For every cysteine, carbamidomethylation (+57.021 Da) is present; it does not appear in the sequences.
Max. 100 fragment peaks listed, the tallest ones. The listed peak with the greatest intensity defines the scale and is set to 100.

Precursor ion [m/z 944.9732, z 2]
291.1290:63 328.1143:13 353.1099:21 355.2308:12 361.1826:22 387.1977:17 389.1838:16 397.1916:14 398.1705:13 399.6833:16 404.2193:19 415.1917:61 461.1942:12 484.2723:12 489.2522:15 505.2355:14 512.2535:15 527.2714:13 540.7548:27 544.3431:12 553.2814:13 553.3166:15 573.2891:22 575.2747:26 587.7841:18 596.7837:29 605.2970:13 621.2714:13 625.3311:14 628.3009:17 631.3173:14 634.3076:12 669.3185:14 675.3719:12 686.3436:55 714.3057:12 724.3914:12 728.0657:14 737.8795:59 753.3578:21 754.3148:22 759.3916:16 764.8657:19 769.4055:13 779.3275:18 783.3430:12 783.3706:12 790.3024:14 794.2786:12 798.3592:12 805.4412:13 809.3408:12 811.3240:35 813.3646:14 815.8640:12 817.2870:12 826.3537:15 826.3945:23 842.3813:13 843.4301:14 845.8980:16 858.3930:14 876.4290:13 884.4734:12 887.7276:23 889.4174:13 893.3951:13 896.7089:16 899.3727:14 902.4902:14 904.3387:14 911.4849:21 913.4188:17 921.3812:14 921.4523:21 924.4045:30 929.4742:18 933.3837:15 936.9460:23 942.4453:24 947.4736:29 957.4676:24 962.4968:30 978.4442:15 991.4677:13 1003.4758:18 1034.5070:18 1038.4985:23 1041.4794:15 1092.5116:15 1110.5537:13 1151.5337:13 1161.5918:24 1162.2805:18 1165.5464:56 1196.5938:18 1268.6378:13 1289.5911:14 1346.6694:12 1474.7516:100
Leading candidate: NAAGTPLVQILSM(+15.99)SEGER
Confidence: 90%
PTMs: oxidation on M13
Elemental formula: C78H133N23O29S
Calculated monoisotopic mass: 1887.9360 Da
Precursor mass error: -2.2 ppm
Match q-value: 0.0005
Order not fixed by the main ion series: N1-T5, P6-L7, Q9-I10, S12-E15, G16-R18
What each peak is: {"355.2308": "QIL internal", "361.1826": "y3", "387.1977": "a5", "398.1705": "b5-NH3", "415.1917": "b5", "625.3311": "b7", "724.3914": "b8", "737.8795": "y13^2", "811.3240": "y7", "843.4301": "y16-H2O^2", "924.4045": "y8", "1165.5464": "y10", "1474.7516": "y13"}

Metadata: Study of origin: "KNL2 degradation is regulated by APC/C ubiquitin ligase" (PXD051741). Source species: Arabidopsis thaliana. The study asks how the kinetochore protein KNL2 is degraded in Arabidopsis and tests the role of the APC/C ubiquitin ligase. Tagged KNL2 was affinity-purified from Arabidopsis suspension cells, and the co-purified proteins were identified by gel-based LC-MS/MS to find interaction partners, including ubiquitin-pathway proteins. Experimental condition: extract: IgG bead affinity purification, in-gel tryptic digest. Enzyme used for proteolysis: trypsin. MS/MS acquired on maXis.